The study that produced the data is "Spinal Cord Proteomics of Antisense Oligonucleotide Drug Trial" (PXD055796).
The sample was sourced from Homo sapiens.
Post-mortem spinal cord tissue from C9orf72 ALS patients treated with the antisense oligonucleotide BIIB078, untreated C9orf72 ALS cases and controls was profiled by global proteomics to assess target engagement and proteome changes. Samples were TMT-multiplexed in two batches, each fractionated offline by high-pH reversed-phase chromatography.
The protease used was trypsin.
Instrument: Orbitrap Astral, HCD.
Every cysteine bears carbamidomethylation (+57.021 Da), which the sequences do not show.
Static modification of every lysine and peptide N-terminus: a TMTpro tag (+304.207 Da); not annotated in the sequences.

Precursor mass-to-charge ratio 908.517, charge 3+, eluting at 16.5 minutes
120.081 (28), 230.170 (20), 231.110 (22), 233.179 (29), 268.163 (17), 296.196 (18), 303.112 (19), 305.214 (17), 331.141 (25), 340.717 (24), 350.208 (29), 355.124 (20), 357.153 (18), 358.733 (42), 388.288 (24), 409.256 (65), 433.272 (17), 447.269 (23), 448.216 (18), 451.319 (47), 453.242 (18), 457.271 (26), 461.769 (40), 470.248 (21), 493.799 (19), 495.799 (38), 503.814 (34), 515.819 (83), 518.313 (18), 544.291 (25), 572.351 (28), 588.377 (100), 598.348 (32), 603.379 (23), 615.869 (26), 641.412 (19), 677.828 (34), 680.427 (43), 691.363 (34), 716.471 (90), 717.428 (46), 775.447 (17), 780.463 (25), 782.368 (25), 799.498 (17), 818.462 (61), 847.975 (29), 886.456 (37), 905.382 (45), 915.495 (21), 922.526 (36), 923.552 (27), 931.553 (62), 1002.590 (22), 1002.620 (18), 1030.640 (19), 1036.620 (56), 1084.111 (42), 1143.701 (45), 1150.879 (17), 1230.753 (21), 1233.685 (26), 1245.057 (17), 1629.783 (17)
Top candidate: QLGITNVLSLFCAALTEHK
Estimated confidence: 99%
Close rivals: none
PTMs: only the fixed ones
Monoisotopic mass: 2722.5337 Da
Share of listed intensity explained: 35%
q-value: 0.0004
Protein: Myotubularin-related protein 5 (SBF1, O95248)
Location: 218-236
Observed mass: 2722.529 Da
Ion assignments: 120.08 imm. F, 303.11 int(CAA), 305.21 cleaved tag, 350.21 y3-H2O^2, 433.27 b1, 451.32 y1, 457.27 y5-H2O^2, 588.38 y2, 603.38 b3, 716.47 b4, 717.43 y3, 799.50 b5-H2O, 818.46 y4, 931.55 b6, 1002.59 y6, 1002.62 a7, 1030.64 b7, 1143.70 b8, 1230.75 b9